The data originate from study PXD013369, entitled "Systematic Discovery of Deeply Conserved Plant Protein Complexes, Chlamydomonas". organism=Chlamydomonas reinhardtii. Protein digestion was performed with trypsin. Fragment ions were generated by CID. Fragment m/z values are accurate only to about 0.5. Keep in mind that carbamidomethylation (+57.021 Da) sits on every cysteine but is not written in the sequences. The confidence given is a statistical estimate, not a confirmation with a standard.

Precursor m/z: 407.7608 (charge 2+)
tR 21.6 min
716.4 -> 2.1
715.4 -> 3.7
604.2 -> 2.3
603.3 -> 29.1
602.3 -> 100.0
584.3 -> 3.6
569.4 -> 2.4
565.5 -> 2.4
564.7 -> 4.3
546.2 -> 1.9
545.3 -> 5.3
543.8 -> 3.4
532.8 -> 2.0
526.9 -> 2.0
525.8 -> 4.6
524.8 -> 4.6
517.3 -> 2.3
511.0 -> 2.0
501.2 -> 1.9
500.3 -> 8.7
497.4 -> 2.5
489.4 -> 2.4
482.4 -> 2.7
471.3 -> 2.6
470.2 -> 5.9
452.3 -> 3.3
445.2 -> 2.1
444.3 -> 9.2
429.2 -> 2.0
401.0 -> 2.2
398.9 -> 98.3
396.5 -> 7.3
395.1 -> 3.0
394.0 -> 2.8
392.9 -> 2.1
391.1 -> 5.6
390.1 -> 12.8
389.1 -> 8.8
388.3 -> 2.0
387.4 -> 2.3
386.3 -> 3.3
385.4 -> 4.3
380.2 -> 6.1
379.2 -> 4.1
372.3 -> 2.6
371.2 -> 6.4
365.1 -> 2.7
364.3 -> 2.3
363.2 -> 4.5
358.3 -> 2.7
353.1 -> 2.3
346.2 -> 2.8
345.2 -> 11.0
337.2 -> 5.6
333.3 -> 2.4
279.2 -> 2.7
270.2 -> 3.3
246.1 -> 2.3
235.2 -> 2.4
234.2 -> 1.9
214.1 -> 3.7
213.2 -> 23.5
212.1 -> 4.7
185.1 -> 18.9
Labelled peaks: 246.1 -> y2+ +AR; 345.2 -> y3+ +V; 444.3 -> y4+ +V; 545.3 -> y5+ +T; 602.3 -> y6+ +G; 715.4 -> y7+ +L; 213.2 -> b2+ +VL; 270.2 -> b3+ +G; 371.2 -> b4+ +T; 470.2 -> b5+ +V; 569.4 -> b6+ +V; 584.3 -> y6-H2O+; 452.3 -> b5-H2O+; 185.1 -> a2+; 398.9 -> prec-H2O++; 445.2 -> y4+ isotope; 546.2 -> y5+ isotope; 603.3 -> y6+ isotope; 716.4 -> y7+ isotope
Peptide matches:
1. VLGTVVAR, 99%
Modifications: none
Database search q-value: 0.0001
Species: Chlamydomonas reinhardtii